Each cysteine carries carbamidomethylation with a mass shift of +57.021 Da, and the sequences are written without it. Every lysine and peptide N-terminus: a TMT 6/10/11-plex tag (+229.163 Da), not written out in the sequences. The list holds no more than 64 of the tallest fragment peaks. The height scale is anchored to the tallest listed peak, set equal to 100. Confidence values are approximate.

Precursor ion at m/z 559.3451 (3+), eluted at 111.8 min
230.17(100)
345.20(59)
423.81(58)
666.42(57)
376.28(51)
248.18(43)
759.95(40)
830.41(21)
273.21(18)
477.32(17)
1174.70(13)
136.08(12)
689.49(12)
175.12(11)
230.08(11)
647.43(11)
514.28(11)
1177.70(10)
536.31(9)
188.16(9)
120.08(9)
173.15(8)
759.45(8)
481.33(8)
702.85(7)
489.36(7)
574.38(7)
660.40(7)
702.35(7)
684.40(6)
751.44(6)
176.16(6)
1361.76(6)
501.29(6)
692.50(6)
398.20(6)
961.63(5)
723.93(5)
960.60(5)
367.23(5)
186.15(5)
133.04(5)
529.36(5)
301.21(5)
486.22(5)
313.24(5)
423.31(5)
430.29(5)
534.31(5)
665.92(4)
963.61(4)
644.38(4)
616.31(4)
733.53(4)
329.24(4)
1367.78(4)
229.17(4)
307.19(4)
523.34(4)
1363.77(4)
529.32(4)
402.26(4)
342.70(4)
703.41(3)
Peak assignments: y1 376.28; y2 733.53; y3(2+) 423.81; y4(2+) 481.33; y6(2+) 574.38; y8(2+) 666.42; b1 345.20; b4 616.31; b6 830.41; a3 501.29; PSSVD internal 486.22; cleaved tag 230.17
Top hit: DPSSVDIKK, 99%
PTMs: only the fixed ones
Calculated monoisotopic mass: 1675.0125 Da
Error: +0.6 ppm
Species: Homo sapiens
Precursor neutral mass: 1675.013 Da

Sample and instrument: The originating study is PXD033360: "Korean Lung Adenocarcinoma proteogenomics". Sample from Homo sapiens. Recorded for this sample: material: lung tissue; clinical group: never-smoker lung adenocarcinoma without EGFR or ALK alteration; extract: tryptic peptides, high-pH reversed-phase fraction, global proteome; fraction: 21. Cleaved with trypsin. Run on Q Exactive, fragmented with HCD.